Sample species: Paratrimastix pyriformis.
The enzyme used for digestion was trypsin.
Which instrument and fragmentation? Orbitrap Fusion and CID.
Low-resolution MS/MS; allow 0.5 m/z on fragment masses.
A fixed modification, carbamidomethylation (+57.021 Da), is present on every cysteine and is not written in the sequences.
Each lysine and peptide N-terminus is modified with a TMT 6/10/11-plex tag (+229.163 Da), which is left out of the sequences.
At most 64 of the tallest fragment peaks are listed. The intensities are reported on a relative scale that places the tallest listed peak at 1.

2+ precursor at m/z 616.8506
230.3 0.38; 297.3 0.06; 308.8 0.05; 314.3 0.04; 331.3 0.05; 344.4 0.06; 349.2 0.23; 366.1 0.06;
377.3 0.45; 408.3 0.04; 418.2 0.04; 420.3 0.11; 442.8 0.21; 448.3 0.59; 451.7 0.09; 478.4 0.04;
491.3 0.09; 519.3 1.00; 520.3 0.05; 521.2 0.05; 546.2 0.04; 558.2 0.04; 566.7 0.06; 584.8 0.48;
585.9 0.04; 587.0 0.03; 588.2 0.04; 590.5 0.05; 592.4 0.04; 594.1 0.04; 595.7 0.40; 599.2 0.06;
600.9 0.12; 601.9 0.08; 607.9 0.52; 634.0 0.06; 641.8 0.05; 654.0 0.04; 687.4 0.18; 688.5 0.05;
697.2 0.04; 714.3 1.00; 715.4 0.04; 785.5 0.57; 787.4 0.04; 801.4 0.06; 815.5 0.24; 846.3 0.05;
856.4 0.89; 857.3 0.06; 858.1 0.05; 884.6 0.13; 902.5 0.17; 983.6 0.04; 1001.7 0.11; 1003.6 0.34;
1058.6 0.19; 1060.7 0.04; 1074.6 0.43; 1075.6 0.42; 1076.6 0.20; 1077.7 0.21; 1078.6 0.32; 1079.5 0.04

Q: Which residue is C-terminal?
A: R, arginine.

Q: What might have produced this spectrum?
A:
1) FAAPAQSVGR | 0.99

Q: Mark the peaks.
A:
y3-NH3: 314.3
y3: 331.3
a1: 349.2
b1: 377.3
y4: 418.2
a2: 420.3
b2: 448.3
a3: 491.3
b3: 519.3
b3 isotope: 520.3
y5: 546.2
prec-H2O²⁺: 607.9
b5: 687.4
b5 isotope: 688.5
y7: 714.3
y7 isotope: 715.4
y8: 785.5
b6: 815.5
y9: 856.4
y9 isotope: 857.3
b7-H2O: 884.6
b7: 902.5
b8-H2O: 983.6
b8: 1001.7
b9: 1058.6

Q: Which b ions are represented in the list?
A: b1, b2, b3, b5, b6, b7, b8 and b9.

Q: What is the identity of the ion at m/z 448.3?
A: That peak, m/z 448.3, is b2: the first 2 residues (FA), charge 1+.